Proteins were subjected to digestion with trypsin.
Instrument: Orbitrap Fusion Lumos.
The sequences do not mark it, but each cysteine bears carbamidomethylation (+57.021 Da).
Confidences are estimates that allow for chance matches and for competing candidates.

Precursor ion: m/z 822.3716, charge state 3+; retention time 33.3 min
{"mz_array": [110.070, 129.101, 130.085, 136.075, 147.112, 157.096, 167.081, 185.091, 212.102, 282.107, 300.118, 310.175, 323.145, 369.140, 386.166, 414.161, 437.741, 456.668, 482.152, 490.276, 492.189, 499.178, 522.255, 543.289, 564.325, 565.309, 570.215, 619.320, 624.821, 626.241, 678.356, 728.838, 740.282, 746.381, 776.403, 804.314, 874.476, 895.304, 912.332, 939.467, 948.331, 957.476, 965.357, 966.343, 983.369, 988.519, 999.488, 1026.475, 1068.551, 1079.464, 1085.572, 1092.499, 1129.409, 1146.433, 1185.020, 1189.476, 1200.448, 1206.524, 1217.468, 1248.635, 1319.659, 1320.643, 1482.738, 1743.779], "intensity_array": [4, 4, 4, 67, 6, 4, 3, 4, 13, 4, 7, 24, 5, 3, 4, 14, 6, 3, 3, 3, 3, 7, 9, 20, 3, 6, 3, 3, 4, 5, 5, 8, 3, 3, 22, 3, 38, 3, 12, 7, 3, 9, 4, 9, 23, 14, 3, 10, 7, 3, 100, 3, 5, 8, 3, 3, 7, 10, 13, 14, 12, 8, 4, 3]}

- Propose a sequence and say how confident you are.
  PSDNPDNGDAYAYPNPVRPDYK [very strong]

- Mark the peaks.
  y1-H2O: 129.10
y1-NH3: 130.09
Y immonium: 136.08
y1: 147.11
a2: 157.10
b2-H2O: 167.08
b2: 185.09
int NP: 212.10
b3-H2O: 282.11
b3: 300.12
y2: 310.18
a4: 386.17
b4: 414.16
y7++: 437.74
int PDNGD: 499.18
y4: 522.26
y9++: 543.29
int PNPVR: 564.33
int PVRPD: 565.31
int PDNGDA: 570.22
y10++: 624.82
b6: 626.24
y5: 678.36
b7: 740.28
y7: 874.48
b9-NH3: 895.30
b9: 912.33
b10-H2O: 965.36
b10-NH3: 966.34
b10: 983.37
y8: 988.52
y18++: 1026.48
y9-NH3: 1068.55
y9: 1085.57
b11-NH3: 1129.41
b11: 1146.43
a12: 1189.48
b12-NH3: 1200.45
b12: 1217.47
y10: 1248.64
y12: 1482.74